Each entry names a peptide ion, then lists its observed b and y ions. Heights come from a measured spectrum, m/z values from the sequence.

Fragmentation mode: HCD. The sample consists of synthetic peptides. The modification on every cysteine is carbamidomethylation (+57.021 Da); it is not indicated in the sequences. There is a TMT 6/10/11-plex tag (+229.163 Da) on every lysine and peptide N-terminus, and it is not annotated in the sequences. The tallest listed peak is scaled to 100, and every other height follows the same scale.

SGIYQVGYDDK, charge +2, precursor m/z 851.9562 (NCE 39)
317.20 [26] b1, 374.22 [51] b2, 376.28 [100] y1, 487.31 [62] b3, 491.30 [51] y2
606.33 [15] y3, 650.37 [44] b4, 769.39 [10] y4, 778.43 [72] b5, 826.41 [52] y5
877.50 [23] b6, 925.48 [23] y6, 934.52 [11] b7, 1053.54 [8] y7, 1097.58 [5] b8
1212.61 [13] b9, 1216.60 [13] y8, 1327.64 [14] b10, 1329.69 [3] y9, 1386.71 [5] y10

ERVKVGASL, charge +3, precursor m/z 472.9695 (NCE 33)
132.10 [60] y1, 219.13 [100] y2, 258.16 [29] b2++, 290.17 [4] y3, 307.69 [2] b3++
347.19 [2] y4, 359.21 [9] b1, 446.26 [3] y5, 486.32 [6] b4++, 529.85 [13] y8++
535.86 [3] b5++, 564.37 [6] b6++, 599.89 [12] b7++, 643.40 [13] b8++, 803.52 [2] y6
902.59 [4] y7

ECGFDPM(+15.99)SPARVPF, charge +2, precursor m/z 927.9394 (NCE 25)
263.14 [4] y2, 359.21 [5] b1, 519.24 [3] b2, 576.26 [1] b3, 686.40 [4] y6
723.33 [3] b4, 747.34 [6] b11++, 773.43 [1] y7, 796.87 [13] b12++, 838.36 [100] b5
1017.52 [66] y9, 1132.55 [1] y10, 1169.48 [1] b8, 1496.67 [1] y13

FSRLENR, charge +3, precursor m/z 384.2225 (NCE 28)
175.12 [100] y1, 266.15 [7] y4++, 289.16 [80] y2, 310.69 [66] b3++, 344.20 [7] y5++
367.23 [13] b4++, 377.24 [24] b1, 387.71 [29] y6++, 418.20 [51] y3, 431.75 [62] b5++
464.27 [22] b2, 488.77 [50] b6++, 531.29 [69] y4